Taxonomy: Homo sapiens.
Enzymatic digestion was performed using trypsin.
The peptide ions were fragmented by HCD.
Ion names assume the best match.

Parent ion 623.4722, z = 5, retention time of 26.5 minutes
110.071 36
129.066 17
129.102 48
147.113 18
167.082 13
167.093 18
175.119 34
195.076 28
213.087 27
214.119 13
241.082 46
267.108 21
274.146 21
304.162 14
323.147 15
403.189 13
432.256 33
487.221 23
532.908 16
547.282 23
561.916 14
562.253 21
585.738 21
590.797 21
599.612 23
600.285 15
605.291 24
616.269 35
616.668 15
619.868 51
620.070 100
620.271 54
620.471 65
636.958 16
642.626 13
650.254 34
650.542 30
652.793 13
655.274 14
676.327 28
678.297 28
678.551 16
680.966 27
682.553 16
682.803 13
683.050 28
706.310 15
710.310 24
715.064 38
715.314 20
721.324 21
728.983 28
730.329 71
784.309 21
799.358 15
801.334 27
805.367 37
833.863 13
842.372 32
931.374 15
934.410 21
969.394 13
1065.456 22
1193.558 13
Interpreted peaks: y1 (175.119), y2 (304.162), y3 (432.256), y4 (547.282), y4^2 (274.146), y5 (676.327), y6 (805.367), y6^2 (403.189), y7 (934.410), y8 (1065.456), y9 (1193.558), y11^2 (730.329), y11^3 (487.221), y12^3 (532.908), y13^2 (842.372), y13^3 (561.916), y14^3 (599.612), y15^3 (642.626), y16^3 (680.966), y18^3 (728.983), b6 (801.334), y10-18^2 (652.793), y11-18^2 (721.324), y13-17^2 (833.863), b2-17 (241.082), b5-17 (655.274), b6-17 (784.309), b8-17 (969.394), b10-18^2 (585.738), b11-18^2 (650.254), prec-18^5 (619.868), prec-17^5 (620.070), internal-HE (267.108), immonium H (110.071), y13^3 13C (562.253), prec-17^5 13C (620.271), prec-17^5 13C2 (620.471)
Candidates, best first: {"QEEEREQGSDEISHHEKMEEEDKER": "secure"}
Modified residues: none; Monoisotopic mass: 3112.3276 Da; Intensity explained: 65%; Protein match: Caldesmon (CALD1, Q05682); Protein positions: 240-264; Species: Homo sapiens; Precursor neutral mass: 3112.325 Da